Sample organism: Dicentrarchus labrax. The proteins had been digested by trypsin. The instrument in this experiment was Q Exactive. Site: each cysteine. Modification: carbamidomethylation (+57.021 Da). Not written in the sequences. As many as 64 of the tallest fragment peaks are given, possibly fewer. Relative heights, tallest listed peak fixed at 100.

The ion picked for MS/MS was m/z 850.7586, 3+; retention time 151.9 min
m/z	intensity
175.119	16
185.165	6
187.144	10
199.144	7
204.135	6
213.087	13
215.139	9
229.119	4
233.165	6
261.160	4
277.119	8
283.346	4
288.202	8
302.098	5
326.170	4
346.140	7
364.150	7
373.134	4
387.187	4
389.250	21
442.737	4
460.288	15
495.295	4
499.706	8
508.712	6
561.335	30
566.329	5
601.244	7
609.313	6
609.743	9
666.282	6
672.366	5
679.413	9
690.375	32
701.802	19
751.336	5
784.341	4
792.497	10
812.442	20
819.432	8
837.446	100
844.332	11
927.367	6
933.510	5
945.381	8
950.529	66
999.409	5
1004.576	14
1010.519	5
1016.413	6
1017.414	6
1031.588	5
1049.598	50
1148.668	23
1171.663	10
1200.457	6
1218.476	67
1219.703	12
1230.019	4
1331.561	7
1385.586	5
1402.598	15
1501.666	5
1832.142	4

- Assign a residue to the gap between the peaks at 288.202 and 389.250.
  The interval measures 101.048 and matches threonine (T), residue mass 101.048.

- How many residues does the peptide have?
  24 residues in total.

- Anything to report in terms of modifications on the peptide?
  Yes. Modification list: deamidation on N2.

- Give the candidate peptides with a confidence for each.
  VN[Deamidated]ADAEDQTASDLAVVLFETATLR, 90%

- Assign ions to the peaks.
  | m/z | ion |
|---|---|
| 175.119 | y1 |
| 187.144 | internal TL-CO |
| 199.144 | internal VV |
| 215.139 | internal TL |
| 229.119 | internal DL |
| 233.165 | internal LF-CO |
| 261.160 | internal LF |
| 277.119 | internal FE |
| 288.202 | y2 |
| 302.098 | internal N[Deamidated]AD |
| 373.134 | internal EDQ |
| 387.187 | internal ASDL |
| 389.250 | y3 |
| 460.288 | y4 |
| 561.335 | y5 |
| 566.329 | y10-NH3^2 |
| 601.244 | b6 |
| 672.366 | y6-H2O |
| 690.375 | y6 |
| 819.432 | y7-H2O |
| 837.446 | y7 |
| 844.332 | b8 |
| 927.367 | b9-H2O |
| 933.510 | y8-NH3 |
| 945.381 | b9 |
| 950.529 | y8 |
| 1016.413 | b10 |
| 1017.414 | b10+i |
| 1031.588 | y9-H2O |
| 1049.598 | y9 |
| 1148.668 | y10 |
| 1200.457 | b12-H2O |
| 1218.476 | b12 |
| 1219.703 | y11 |
| 1331.561 | b13 |
| 1402.598 | b14 |
| 1501.666 | b15 |

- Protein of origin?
  Endoplasmin (A0A8C4HS86), residues 704 to 727; it is shared, with other genes numbering 7.

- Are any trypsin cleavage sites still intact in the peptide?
  It has none.